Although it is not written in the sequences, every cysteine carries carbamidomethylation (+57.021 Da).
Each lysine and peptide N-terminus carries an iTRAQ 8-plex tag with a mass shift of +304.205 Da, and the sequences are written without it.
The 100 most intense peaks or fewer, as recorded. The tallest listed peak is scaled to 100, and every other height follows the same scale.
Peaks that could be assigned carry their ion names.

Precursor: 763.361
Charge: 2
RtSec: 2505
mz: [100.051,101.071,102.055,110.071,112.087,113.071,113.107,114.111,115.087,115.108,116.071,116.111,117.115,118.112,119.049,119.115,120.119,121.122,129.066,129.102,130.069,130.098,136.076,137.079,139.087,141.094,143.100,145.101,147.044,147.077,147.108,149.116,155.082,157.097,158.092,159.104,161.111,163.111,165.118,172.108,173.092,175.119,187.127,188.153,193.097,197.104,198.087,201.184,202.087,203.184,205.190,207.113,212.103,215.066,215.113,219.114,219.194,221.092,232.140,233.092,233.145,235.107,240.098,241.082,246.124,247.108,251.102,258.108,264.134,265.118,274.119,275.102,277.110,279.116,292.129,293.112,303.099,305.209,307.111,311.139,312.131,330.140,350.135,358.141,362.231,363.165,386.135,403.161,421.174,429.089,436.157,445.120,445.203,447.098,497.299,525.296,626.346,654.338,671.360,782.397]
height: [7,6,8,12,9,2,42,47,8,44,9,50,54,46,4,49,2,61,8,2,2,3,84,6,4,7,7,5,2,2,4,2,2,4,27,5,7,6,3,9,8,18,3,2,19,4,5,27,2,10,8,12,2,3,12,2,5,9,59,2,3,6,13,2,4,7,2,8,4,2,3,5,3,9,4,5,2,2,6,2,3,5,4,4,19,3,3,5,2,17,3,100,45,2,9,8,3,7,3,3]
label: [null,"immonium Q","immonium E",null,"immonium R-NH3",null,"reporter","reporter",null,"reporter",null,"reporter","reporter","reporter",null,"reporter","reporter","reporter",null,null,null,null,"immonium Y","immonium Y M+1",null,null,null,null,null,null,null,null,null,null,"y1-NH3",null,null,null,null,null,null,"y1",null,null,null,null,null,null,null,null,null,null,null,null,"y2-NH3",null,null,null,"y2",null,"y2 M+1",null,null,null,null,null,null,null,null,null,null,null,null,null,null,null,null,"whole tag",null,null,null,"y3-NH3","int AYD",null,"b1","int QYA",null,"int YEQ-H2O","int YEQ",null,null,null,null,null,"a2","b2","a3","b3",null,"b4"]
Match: GYEQYAYDGR
Match confidence: 0.99
Alternative assignments: none
Chemical formula: C61[13C]7H96N17[15N]O22
Calculated monoisotopic mass: 1524.7152 Da
Intensity explained: 57%
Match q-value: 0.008
Stretches of unproven order: Y5-D8

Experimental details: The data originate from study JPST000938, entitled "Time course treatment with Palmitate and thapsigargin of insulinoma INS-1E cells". The sample analysed here came from Rattus rattus. Sample details: material: INS-1E insulinoma cells; strain: INS-1E. The proteins had been digested by trypsin. Spectra were recorded on LTQ Orbitrap Velos using HCD fragmentation.